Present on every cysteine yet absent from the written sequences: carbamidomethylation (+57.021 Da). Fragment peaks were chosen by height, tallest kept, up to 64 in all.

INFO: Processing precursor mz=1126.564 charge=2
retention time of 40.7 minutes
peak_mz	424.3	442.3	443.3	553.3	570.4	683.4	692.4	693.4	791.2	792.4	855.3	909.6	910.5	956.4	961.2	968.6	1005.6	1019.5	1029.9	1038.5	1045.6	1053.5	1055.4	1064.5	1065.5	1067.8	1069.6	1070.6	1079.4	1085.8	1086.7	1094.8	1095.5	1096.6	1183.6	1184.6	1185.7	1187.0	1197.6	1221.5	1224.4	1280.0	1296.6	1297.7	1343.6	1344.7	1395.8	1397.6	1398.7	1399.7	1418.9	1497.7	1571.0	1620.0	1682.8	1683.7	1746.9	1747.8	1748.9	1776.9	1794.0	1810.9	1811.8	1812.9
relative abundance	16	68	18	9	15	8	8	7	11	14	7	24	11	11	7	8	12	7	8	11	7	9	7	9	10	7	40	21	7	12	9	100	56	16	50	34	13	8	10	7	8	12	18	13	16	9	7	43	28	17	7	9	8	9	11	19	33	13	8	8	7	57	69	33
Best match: KFTTMM[Oxidation]VTLNCPELQPPTK (55%) / KFTTM[Oxidation]MVTLNCPELQPPTK (40%)
Same sequence; the site is what is uncertain.
Species: Homo sapiens
Peak identities for the first candidate:
  1811.8 b(15)+i
  442.3 y(4)
  1810.9 b(15)
  1183.6 y(10)
  1397.6 y(12)
  1069.6 y(9)
  1184.6 y(10)+i
  1398.7 y(12)+i
  909.6 y(8)
  1070.6 y(9)+i
  1296.6 y(11)
  443.3 y(4)+i
  424.3 y(4)-H2O
  1343.6 b(11)
  570.4 y(5)
  1297.7 y(11)+i
  956.4 b(8)
  1682.8 b(14)
  910.5 y(8)+i
  1344.7 b(11)+i
  1053.5 b(18)^2 or y(18)-H2O^2
  553.3 y(5)-NH3
  683.4 y(6)
  1794.0 b(15)-NH3
  855.3 b(7)

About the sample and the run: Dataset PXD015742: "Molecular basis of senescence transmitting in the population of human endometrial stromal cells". The sample comes from Homo sapiens. Conditions of this sample: strain: endometrial stromal cells from menstrual blood; material: conditioned medium (secretome); treatment: sublethal H2O2 oxidative stress (senescent); time: 7 days after oxidative stress; medium: serum-free DMEM/F12, 16 h conditioning. Digested with trypsin. Spectra from LTQ Orbitrap Velos. Low-resolution MS/MS; allow 0.5 m/z on fragment masses.